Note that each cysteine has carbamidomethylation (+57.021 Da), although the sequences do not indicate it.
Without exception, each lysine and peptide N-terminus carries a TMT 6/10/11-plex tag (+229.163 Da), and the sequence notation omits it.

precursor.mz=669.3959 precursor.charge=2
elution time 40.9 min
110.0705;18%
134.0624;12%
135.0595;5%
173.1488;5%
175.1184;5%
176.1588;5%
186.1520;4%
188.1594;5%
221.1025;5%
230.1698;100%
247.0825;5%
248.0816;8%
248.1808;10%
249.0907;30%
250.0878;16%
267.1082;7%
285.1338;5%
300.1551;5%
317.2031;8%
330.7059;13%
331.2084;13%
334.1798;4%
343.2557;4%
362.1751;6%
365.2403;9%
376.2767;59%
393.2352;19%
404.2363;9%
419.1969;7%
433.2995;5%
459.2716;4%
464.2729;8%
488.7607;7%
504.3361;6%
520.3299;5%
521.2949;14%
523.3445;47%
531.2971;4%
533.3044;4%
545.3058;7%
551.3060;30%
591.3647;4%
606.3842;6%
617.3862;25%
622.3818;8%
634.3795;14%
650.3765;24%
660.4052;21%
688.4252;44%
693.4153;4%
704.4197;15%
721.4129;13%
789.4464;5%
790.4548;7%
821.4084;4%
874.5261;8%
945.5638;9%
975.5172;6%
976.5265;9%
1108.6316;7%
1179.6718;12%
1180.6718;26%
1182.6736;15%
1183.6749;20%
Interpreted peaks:
intact tag 230.1698
a1 365.2403
y1 376.2767
b1 393.2352
y2 433.2995
b2 464.2729
y3 520.3299
b3 521.2949
a4 606.3842
y4 617.3862
b4 634.3795
a5 693.4153
y5 704.4197
b5 721.4129
y7 874.5261
y8 945.5638
Interpretation: YAGLSPSGK 99%
Calculated mass: 1336.7756 Da; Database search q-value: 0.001; Source protein: MAX gene-associated protein (Mga, A2AWL7); Location: 1446-1454; Neutral mass: 1336.777 Da; Termini: one end was not made by the enzyme

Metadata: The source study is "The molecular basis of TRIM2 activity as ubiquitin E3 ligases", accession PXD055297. The study's record names Homo sapiens and Mus musculus. Sample details: method: TMT isobaric labelling, high pH reversed-phase fractionation, nanoLC-MS/MS DDA; fraction: fraction 3. Proteolytic enzyme: trypsin. Precursor fragmentation: HCD.